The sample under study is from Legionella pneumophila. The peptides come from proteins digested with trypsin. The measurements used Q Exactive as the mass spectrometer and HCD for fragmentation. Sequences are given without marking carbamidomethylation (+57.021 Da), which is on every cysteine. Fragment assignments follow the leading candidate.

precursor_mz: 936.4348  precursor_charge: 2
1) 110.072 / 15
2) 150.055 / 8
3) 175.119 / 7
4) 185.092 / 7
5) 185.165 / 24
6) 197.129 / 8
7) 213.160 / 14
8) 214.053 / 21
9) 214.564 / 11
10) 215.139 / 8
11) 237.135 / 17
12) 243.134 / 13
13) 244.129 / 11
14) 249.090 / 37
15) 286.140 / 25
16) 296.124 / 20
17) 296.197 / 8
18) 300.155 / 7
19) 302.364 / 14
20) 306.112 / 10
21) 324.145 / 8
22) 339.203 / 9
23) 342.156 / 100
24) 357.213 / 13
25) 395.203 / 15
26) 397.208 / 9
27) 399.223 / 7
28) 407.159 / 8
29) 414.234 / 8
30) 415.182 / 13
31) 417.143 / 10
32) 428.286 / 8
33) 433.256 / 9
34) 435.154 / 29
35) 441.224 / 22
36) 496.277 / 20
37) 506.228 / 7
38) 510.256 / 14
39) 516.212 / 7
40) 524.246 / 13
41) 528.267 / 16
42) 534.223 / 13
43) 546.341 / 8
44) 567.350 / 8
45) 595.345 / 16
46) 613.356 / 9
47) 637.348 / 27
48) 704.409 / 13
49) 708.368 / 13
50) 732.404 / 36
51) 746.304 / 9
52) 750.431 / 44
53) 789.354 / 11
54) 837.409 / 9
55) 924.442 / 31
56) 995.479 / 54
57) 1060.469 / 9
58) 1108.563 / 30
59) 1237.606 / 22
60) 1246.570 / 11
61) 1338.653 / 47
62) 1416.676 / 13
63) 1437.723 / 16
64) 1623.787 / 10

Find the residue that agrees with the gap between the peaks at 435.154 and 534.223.
Gap of 99.069 observed, consistent with residue mass 99.068 for valine (V).

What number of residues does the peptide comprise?
17 residues long.

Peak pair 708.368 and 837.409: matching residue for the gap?
Observed 129.041, residue mass 129.043, matched to glutamate (E).

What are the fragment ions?
y1 +R at 175.12, y3 +GY at 395.20, y4 +E at 524.25, y6 +AI at 708.37, y7 +E at 837.41, y8 +S at 924.44, y9 +A at 995.48, y10 +I at 1108.56, y11 +E at 1237.61, y12 +T at 1338.65, y13 +V at 1437.72, y15 +GE at 1623.79, b2 +TM(+15.99) at 249.09, b3 +G at 306.11, b4 +E at 435.15, b5 +V at 534.22, b2-CH4SO at 185.09, b4-H2O at 417.14, b5-H2O at 516.21, b7-H2O at 746.30, a4 at 407.16, a5 at 506.23, int. GEV at 286.14, int. IEG at 300.16

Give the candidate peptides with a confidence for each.
TM(+15.99)GEVTEIASEAIEGYR (confidence 90%)

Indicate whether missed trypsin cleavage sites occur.
None present.

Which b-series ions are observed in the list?
b2, b3, b4 and b5.